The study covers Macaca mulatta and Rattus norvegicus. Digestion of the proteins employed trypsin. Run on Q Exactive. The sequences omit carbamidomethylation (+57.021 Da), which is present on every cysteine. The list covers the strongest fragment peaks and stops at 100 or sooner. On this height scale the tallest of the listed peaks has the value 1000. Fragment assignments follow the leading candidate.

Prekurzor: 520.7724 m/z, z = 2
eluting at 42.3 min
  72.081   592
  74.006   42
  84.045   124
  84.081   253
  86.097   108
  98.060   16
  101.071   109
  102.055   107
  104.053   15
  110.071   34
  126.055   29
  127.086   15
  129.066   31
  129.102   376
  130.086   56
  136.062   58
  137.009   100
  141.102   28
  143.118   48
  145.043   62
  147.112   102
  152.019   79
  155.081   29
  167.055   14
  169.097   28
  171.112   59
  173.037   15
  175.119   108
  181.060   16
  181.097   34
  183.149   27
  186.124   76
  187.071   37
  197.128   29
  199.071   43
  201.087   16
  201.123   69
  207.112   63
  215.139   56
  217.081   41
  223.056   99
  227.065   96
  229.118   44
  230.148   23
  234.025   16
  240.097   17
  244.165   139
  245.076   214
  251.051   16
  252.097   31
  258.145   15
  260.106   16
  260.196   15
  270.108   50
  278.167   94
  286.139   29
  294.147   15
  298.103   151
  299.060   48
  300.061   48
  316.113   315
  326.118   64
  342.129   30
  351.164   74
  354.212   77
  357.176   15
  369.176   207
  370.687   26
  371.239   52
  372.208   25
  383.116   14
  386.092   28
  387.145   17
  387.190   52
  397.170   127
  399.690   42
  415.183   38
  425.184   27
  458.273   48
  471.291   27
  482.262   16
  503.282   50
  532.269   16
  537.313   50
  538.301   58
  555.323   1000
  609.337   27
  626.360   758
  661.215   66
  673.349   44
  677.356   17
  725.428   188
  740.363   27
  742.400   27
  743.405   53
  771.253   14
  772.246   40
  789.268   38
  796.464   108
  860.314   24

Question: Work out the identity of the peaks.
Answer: y1 +R = 175.119; y3 +PV = 371.239; y4 +S = 458.273; y5 +P = 555.323; y5++ = 278.167; y6 +A = 626.360; y7 +V = 725.428; y8 +A = 796.464; b2 +EN(deam) = 245.076; b3 +A = 316.113; b4 +V = 415.183; y3-NH3 = 354.212; y5-H2O = 537.313; y5-NH3 = 538.301; y6-NH3 = 609.337; b2-H2O = 227.065; b3-H2O = 298.103; b4-H2O = 397.170; a1 = 102.055; a2 = 217.081; internal AP-CO = 141.102; internal AV-CO = 143.118; internal AP = 169.097; internal AV = 171.112; internal N(deam)A = 187.071; internal PV = 197.128; internal N(deam)AV = 286.139; internal N(deam)AVA = 357.176; imm V = 72.081; imm E-H2O = 84.045

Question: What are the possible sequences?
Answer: EN(deam)AVAPSPVR (confident)

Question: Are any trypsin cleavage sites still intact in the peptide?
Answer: Zero missed sites.

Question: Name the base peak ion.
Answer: The peak at m/z 555.323 comes from y5, that is, the last 5 residues (PSPVR), charge 1+.

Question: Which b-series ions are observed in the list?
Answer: b2, b3 and b4.